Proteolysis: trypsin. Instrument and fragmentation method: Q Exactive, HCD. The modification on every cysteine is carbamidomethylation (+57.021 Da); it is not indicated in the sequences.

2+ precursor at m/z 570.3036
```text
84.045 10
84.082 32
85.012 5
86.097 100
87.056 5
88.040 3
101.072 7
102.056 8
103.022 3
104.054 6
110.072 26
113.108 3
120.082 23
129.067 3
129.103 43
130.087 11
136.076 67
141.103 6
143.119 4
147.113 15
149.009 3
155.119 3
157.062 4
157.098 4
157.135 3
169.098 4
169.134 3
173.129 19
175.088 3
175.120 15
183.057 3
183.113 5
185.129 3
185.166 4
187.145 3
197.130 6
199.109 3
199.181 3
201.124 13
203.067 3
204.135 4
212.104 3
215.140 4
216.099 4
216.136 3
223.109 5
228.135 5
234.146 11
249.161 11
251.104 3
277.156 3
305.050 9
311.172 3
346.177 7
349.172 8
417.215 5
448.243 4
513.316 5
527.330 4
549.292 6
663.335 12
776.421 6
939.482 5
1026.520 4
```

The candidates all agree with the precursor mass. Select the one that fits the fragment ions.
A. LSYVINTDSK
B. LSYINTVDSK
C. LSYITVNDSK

Candidate B. Matched b and y ions stand at 7 for A, 10 for B and 8 for C.

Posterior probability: 99%
Fragment assignments: 84.08 -> K-NH3 immonium; 86.10 -> L/I immonium; 87.06 -> N immonium; 88.04 -> D immonium; 129.10 -> y1-H2O; 130.09 -> y1-NH3; 136.08 -> Y immonium; 147.11 -> y1; 173.13 -> a2; 183.11 -> b2-H2O; 201.12 -> b2; 203.07 -> int(DS); 216.10 -> int(NT); 216.14 -> y2-H2O; 223.11 -> int(SY-CO); 228.14 -> int(IN); 234.15 -> y2; 249.16 -> int(YI-CO); 251.10 -> int(SY); 277.16 -> int(YI); 346.18 -> b3-H2O; 349.17 -> y3; 448.24 -> y4; 549.29 -> y5; 663.34 -> y6; 776.42 -> y7; 939.48 -> y8; 1026.52 -> y9